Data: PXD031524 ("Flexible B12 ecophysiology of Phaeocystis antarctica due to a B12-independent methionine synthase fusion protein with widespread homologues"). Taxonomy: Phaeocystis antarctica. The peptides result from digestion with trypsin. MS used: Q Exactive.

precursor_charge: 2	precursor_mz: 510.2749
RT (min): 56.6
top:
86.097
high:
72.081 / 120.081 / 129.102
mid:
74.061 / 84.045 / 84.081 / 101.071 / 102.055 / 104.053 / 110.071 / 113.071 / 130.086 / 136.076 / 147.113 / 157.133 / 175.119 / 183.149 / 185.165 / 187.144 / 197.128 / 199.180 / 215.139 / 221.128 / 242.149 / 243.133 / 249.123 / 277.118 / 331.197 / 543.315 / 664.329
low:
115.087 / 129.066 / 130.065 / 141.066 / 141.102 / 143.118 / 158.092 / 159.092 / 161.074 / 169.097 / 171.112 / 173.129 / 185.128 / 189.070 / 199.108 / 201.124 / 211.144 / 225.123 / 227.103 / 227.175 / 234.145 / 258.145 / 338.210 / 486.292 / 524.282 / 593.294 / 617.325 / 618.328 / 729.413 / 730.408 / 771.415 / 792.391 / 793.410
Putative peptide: ELLAFDPSK (confidence 0.99)
Modified residues: none
Molecular formula: C47H74N10O15
Monoisotopic mass: 1018.5335 Da
Precursor error: +1.7 ppm
Cleavages seen: 6 of 8
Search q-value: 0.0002
From protein: Helicase C-terminal domain-containing protein (PANT1444_LOCUS1989, A0A7S0DZN6)
Protein's organism: Phaeocystis antarctica
Neutral mass: 1018.535 Da
Fragment assignments: imm. E-18 (84.045), imm. K-17 (84.081), imm. L/I (86.097), a1 (102.055), imm. F (120.081), y1-18 (129.102), y1-17 (130.086), y1 (147.113), internal-LA-28 (157.133), internal-LA (185.128), internal-LL-28 (199.180), a2 (215.139), b2-18 (225.123), internal-LL (227.175), y2 (234.145), b2 (243.133), y3 (331.197), b3-18 (338.210), y5 (593.294), y6 (664.329)